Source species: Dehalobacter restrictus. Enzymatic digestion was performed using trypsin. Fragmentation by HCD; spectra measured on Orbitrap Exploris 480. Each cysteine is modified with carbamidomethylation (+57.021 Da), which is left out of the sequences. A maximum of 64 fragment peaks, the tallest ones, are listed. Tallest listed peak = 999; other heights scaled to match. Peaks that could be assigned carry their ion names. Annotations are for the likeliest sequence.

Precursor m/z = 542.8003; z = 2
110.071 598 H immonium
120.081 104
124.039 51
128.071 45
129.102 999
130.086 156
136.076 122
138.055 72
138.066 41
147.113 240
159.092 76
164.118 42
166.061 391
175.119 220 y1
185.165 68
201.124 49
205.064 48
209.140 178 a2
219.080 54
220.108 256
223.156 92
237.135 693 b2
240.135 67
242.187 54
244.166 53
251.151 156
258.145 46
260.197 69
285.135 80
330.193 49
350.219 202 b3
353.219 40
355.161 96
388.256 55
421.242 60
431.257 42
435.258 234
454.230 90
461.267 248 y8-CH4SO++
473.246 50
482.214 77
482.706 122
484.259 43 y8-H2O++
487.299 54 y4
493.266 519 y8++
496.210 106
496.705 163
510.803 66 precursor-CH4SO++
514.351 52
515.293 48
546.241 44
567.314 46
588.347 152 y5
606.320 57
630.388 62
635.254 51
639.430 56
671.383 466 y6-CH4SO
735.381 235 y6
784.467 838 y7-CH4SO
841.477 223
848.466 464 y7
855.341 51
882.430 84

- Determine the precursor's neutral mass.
  Neutral mass: 1083.586 Da; formula: (m/z − 1.00728) × 2.

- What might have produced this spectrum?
  #1 VHLM(+15.99)TAQIR | very strong, 99%

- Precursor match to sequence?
  The error is +0.1 ppm relative to the theoretical m/z of 542.8002.

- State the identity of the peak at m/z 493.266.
  Ion y8++ is the peak at m/z 493.266: the last 8 residues (HLMTAQIR), charge 2+.